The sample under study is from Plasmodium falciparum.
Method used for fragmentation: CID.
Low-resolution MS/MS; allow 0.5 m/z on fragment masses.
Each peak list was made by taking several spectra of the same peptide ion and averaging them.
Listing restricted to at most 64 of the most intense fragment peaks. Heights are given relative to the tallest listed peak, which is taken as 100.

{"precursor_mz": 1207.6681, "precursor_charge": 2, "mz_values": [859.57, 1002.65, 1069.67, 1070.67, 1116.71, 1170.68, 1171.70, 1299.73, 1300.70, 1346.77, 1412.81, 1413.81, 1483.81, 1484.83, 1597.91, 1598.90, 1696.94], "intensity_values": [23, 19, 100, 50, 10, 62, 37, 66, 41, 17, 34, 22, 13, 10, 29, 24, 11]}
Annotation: 859.57 y8, 1069.67 y10 +PI, 1170.68 y11 +T, 1299.73 y12 +E, 1412.81 y13 +I, 1483.81 y14 +A, 1597.91 y15 +N, 1696.94 y16 +V, 1002.65 b9, 1070.67 y10 M+1, 1171.70 y11 M+1, 1300.70 y12 M+1, 1413.81 y13 M+1, 1484.83 y14 M+1, 1598.90 y15 M+1
Ranking:
1) LLYQSLVNAIETPISVQEAVAR 90%
Modified residues: none | Matched intensity: 95% | Cleavages seen: 8 of 21 | Residues the ladder does not order: L1-L6, P13-I14, S15-R22